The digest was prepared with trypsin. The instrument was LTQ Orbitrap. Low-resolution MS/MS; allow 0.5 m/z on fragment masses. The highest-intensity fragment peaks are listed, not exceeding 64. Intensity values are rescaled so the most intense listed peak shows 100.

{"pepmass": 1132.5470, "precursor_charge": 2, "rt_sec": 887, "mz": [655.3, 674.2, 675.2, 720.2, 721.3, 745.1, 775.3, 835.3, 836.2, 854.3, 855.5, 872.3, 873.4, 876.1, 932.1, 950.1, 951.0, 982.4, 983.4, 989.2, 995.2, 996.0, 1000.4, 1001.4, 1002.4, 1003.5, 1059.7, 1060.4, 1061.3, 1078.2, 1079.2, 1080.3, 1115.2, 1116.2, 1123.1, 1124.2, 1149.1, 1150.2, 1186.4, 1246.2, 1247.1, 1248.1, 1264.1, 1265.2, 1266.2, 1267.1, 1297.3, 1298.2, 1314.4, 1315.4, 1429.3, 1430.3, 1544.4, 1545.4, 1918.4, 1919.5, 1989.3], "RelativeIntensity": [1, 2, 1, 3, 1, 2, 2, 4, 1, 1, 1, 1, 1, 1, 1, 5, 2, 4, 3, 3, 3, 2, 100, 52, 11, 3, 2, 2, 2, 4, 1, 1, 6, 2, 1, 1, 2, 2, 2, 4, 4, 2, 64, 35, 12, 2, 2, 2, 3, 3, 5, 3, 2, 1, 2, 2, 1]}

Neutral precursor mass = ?
Mass (neutral) 2263.079 Da, computed as (m/z − 1.00728) × 2.

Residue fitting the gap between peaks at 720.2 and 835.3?
Between the peaks lies a gap of 115.1, matching aspartate (D), for which the residue mass is 115.0.

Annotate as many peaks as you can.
[(674.2, "y7"), (675.2, "y7 isotope"), (720.2, "b6"), (721.3, "b6 isotope"), (745.1, "b13++"), (835.3, "b7"), (836.2, "b7 isotope"), (950.1, "b8"), (951.0, "b8 isotope"), (982.4, "y10-H2O"), (1000.4, "y10"), (1001.4, "y10 isotope"), (1078.2, "b9"), (1079.2, "b9 isotope"), (1115.2, "y11"), (1116.2, "y11 isotope"), (1149.1, "b10"), (1150.2, "b10 isotope"), (1246.2, "b11-H2O"), (1247.1, "b11-NH3"), (1248.1, "b11-NH3 isotope"), (1264.1, "b11"), (1265.2, "b11 isotope"), (1297.3, "y13-NH3"), (1298.2, "y13-NH3 isotope"), (1314.4, "y13"), (1315.4, "y13 isotope"), (1429.3, "y14"), (1430.3, "y14 isotope"), (1544.4, "y15"), (1545.4, "y15 isotope")]

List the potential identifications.
FQLMAEDDQADPKTGTAVAQK
Confidence: 99%

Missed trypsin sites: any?
Yes: after K13 (1 in all).

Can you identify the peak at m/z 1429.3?
m/z: 1429.3 | Ion: y14 | Description: the last 14 residues (DQADPKTGTAVAQK), charge 1+

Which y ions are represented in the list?
y7, y10, y11, y13, y14 and y15.